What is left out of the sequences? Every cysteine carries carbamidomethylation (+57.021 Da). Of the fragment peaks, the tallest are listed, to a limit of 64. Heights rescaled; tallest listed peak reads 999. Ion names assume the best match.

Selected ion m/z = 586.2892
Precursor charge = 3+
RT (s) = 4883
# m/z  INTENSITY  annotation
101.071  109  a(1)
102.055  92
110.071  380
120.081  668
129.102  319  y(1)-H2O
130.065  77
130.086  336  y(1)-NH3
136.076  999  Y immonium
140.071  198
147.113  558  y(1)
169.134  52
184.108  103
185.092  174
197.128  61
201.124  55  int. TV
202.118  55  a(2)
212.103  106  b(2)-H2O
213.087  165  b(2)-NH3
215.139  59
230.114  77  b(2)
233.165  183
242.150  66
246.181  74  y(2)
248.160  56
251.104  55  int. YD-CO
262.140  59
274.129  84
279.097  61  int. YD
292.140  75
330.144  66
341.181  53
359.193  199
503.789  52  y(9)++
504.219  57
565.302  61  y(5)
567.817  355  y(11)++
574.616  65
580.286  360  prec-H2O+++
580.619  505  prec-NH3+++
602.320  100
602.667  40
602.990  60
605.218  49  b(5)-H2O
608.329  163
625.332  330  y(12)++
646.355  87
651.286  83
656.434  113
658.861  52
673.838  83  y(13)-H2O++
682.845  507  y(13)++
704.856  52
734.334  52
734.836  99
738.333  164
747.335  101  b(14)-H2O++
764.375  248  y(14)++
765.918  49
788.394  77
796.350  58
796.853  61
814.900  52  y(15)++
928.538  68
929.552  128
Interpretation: QTYDDGAATRLMSTVK
Est. probability: 99%
PTMs: none; Chemical formula: C73H121N21O27S; Calculated monoisotopic mass: 1755.8461 Da; Matched intensity: 57%; Protein: Zinc finger CCCH domain-containing protein 14 (ZC3H14, Q6PJT7); Location: 145-160; Species: Homo sapiens; Observed mass: 1755.846 Da; Order not shown by the fragments: G6-A7, A8-L11, M12-T14

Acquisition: Source organism: Homo sapiens. The sample: method: Q Exactive, LC-MS/MS. Enzymatic digestion was performed using trypsin. The fragmentation method was HCD.